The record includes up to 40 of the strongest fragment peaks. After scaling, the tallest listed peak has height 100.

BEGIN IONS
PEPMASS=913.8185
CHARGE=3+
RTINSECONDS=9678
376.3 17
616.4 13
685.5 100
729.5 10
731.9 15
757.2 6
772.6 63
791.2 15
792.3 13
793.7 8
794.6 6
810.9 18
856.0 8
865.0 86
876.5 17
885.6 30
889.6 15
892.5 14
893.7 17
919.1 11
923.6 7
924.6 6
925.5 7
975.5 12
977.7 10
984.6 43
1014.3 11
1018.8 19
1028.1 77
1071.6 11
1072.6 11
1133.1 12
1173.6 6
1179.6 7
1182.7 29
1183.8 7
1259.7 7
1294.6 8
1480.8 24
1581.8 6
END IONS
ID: (+229.16)-TDAVLM(+15.99)TSDDSVTGSELSPLVK(+229.16)
Estimated confidence: confident, 99%
Alternative assignments: none close
Chemical formula: C111[13C]8H201N25[15N]2O43S; Calculated mass: 2738.4301 Da; Bonds covered: 13 of 21; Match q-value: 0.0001; Protein: Histone-lysine N-methyltransferase SETD2 (SETD2, Q9BYW2); Protein positions: 691-712; Organism: Homo sapiens; Order taken from the database: T1-V4, S8-D9, S11-V12, G14-E16, P19-L20
Peak assignments: 685.5: y4, 1028.1: b18++, 772.6: y5, 984.6: b17++, 885.6: y6, 1182.7: b21++, 1480.8: b12, 810.9: b14-H2O++, 876.5: b6, 376.3: y1, 731.9: b12-H2O++, 791.2: b13++, 616.4: b4, 975.5: b17-H2O++, 1133.1: b20++, 919.1: b16-H2O++, 977.7: b7, 729.5: b5, 1294.6: b10, 1179.6: b9, 1259.7: y10, 923.6: y16-H2O++, 1581.8: b13, 1173.6: b21-H2O++

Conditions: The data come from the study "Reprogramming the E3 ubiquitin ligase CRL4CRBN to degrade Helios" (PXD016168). The sample was prepared from Homo sapiens. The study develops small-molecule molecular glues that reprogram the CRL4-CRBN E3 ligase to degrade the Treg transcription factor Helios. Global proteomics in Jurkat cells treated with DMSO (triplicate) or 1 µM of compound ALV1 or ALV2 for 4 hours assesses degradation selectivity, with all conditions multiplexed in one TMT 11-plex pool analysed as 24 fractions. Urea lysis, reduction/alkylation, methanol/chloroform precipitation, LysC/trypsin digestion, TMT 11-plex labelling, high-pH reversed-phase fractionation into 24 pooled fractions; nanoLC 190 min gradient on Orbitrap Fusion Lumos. Experimental condition: run type: fraction series; strain: Jurkat; material: cells; health: T-cell acute lymphoblastic leukemia cell line; time: 4 hours; tmt channels: vehicle (DMSO) x3, ALV1 1 µM, ALV2 1 µM; fraction: 14. The proteins underwent trypsin digestion. Data were collected with CID fragmentation on Orbitrap Fusion Lumos. Expect fragment mass errors of up to 0.5 m/z.